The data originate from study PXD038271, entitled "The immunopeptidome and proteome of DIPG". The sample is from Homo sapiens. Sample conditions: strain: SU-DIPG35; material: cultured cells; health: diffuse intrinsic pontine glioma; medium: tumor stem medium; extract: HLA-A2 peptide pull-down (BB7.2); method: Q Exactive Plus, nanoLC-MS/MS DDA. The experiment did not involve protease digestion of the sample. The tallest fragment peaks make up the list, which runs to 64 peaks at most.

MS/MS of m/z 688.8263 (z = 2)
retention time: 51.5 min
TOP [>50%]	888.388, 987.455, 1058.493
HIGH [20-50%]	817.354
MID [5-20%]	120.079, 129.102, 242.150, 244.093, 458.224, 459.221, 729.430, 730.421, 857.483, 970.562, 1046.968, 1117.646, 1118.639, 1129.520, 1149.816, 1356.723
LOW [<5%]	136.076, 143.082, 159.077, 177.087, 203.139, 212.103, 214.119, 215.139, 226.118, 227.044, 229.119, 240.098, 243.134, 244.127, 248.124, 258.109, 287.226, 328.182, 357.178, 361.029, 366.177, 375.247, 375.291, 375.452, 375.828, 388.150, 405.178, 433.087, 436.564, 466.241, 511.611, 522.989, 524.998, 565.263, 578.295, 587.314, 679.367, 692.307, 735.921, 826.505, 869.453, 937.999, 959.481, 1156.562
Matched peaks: y2 at 177.087, y3 at 248.124, b7 at 817.354, b8 at 888.388, b9 at 987.455, b10 at 1058.493, b11 at 1129.520, b11²⁺ at 565.263, y2-H2O at 159.077, int AA at 143.082, int AAA at 214.119, int AAV at 242.150
Proposed peptide: (+42.01)-M(+15.99)EERAAAAVAAAAS
Probability correct: 90%
Modifications: acetylation on the N-terminus and oxidation on M1
Chemical formula: C55H93N17O22S
Calculated monoisotopic mass: 1375.6402 Da
Error: -1.5 ppm
Explained intensity: 57%
Backbone bonds with an ion: 6 of 13
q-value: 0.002
Precursor neutral mass: 1375.638 Da
Residues whose order the peaks leave open: M1-A7, A13-S14